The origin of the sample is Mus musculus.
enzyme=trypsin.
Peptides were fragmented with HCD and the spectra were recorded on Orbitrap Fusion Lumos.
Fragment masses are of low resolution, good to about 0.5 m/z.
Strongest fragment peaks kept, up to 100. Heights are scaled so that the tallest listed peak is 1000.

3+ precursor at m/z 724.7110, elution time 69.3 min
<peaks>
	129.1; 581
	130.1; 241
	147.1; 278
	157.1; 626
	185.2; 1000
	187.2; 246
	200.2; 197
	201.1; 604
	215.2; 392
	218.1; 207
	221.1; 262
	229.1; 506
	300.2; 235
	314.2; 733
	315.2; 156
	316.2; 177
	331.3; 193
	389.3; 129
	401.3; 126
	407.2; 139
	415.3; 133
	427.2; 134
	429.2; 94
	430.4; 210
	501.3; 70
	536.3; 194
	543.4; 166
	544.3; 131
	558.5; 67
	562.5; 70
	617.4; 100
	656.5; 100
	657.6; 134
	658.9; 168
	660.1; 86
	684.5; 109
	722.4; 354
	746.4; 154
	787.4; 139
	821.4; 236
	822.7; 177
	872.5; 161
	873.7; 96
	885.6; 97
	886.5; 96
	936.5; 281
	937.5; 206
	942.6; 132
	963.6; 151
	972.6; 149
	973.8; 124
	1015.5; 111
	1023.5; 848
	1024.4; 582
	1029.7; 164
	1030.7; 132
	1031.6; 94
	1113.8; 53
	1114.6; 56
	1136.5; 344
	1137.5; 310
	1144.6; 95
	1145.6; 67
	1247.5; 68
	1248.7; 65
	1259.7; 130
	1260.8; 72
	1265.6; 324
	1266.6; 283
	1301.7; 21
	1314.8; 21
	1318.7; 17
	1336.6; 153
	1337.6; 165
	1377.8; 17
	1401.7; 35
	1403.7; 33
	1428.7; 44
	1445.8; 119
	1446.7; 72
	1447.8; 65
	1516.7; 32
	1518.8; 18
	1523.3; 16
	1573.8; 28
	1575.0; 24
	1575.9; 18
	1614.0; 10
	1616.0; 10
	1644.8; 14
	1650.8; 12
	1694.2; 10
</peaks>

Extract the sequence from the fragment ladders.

The precursor m/z of 724.7110 at charge 3+ translates to a neutral mass of 2171.111 Da.

Starting from water plus a proton (19.018), the y series reads from the C-terminus:
y1 147.1: +128.1 = K/Q
y2 218.1: +71.0 = A
y3 331.3: +113.2 = L/I
y4 430.4: +99.1 = V
y5 543.4: +113.0 = L/I
y6 656.5: +113.1 = L/I
y8 885.6: +229.1 = a gap, perhaps D + N, or K/Q + T
y9 942.6: +57.0 = G
y11 1144.6: +202.0 = a gap, perhaps A + M, or C + V, or D + S, or T + T
y12 1259.7: +115.1 = D
y13 1445.8: +186.1 = W
y14 1573.8: +128.0 = K/Q
y15 1644.8: +71.0 = A
Step from the last y ion to MH+: 527.3 = a gap, left open

b ions, from the N-terminus, starting at a proton (1.007):
b2 229.1: +228.1 = a gap, perhaps D + L/I, or E + V, or M + P, or N + N
b3 300.2: +71.1 = A
b4 429.2: +129.0 = E
b(n) 1401.7: +972.5 = a gap, left open
b(n) 1516.7: +115.0 = D

Joining the ladders at b 429.2 and y 1644.8: 99.1 = V
Joining the ladders at b 1401.7 and y 885.6: 114.2 = N

These singly charged ions give only part of the sequence: [228.1]AEVA(K/Q)WD[202.0]GNDLLVLA(K/Q). Any L could be I.

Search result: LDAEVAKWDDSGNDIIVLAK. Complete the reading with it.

LD weighs 228.111, for the gap of 228.1.
DS weighs 202.059, for the gap of 202.0.
Whole peptide: calculated 2171.111 Da, measured 2171.111.

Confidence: 99%
Fragment ions:
y1 147.1
y2 218.1
y3 331.3
y4 430.4
y5 543.4
y6 656.5
y8 885.6
y9 942.6
y11 1144.6
y12 1259.7
y13 1445.8
y14 1573.8
y14^2+ 787.4
y15 1644.8
y18^2+ 972.6
b2 229.1
b3 300.2
b4 429.2
b4^2+ 215.2
b13 1401.7
b14 1516.7
y1-H2O 129.1
y2-H2O 200.2
y3-NH3 314.2
y13-NH3 1428.7
y18-H2O^2+ 963.6
a2 201.1
y11 isotope 1145.6
y12 isotope 1260.8
y13 isotope 1446.7
y14 isotope 1575.0